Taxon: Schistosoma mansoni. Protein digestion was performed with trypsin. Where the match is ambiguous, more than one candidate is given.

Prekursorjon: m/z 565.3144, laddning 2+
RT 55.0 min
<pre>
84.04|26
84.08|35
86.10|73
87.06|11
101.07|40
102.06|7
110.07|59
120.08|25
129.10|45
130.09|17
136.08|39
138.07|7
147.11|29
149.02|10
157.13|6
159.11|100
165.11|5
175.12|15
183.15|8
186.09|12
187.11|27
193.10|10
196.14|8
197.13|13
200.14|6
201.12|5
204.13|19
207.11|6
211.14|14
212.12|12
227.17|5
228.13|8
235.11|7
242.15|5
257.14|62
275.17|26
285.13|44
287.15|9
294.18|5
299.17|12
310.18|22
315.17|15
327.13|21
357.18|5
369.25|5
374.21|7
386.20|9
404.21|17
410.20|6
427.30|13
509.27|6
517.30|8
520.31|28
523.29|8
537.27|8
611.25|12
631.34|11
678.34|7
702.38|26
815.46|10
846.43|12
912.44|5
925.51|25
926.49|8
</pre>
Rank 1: SVQLANIEAGK, very strong
Modified residues: none
Elemental formula: C48H84N14O17
Calculated mass: 1128.6139 Da
Precursor mass error: +0.3 ppm
Share of listed intensity explained: 52%
Backbone bonds with an ion: 9 of 10
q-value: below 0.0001
Source protein: T-complex protein 1 subunit gamma (A0A3Q0KEY1)
Precursor neutral mass: 1128.614 Da
Ion assignments: imm E-H2O at 84.04, imm K-NH3 at 84.08, imm L/I at 86.10, imm N at 87.06, imm Q at 101.07, imm E at 102.06, y1-H2O at 129.10, y1-NH3 at 130.09, y1 at 147.11, a2 at 159.11, b2 at 187.11, y2 at 204.13, y3 at 275.17, int LAN at 299.17, b3 at 315.17, int NIE at 357.18, y4-H2O at 386.20, y4 at 404.21, y5 at 517.30, y6 at 631.34, y7 at 702.38, y8 at 815.46, y9-H2O at 925.51, b9 at 926.49